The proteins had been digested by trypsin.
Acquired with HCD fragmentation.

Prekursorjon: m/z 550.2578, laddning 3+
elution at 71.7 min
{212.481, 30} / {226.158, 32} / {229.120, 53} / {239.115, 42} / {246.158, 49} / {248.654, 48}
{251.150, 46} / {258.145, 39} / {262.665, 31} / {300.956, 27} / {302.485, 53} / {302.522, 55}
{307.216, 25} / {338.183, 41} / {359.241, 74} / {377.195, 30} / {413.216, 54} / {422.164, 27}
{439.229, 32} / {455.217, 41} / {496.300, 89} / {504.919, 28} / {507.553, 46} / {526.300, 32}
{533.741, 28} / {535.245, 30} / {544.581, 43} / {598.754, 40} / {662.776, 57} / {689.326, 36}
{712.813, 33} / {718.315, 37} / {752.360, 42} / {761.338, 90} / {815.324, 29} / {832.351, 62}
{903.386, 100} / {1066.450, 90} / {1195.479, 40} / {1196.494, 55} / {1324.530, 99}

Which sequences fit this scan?
  KPVEEYANC[+119.0041]HLAR - 90%

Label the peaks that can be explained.
b2 226.158, internal VE 229.120, y2 246.158, y4++ 248.654, internal HL 251.150, b3-H2O 307.216, y3 359.241, internal PVEE 455.217, y4 496.300, y8++ 533.741, precursor-NH3+++ 544.581, y10++ 662.776, y5 718.315, y6-NH3 815.324, y6 832.351, y7 903.386, y8 1066.450, y9 1195.479, y10 1324.530

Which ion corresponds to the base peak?
The annotation at m/z 903.386 is y7, which stands for the last 7 residues (ANCHLAR), charge 1+.

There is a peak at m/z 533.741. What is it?
m/z 533.741 is assigned as y8++, that is, the last 8 residues (YANCHLAR), charge 2+.

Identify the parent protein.
Serotransferrin (TF, P02787), residues 588 to 600.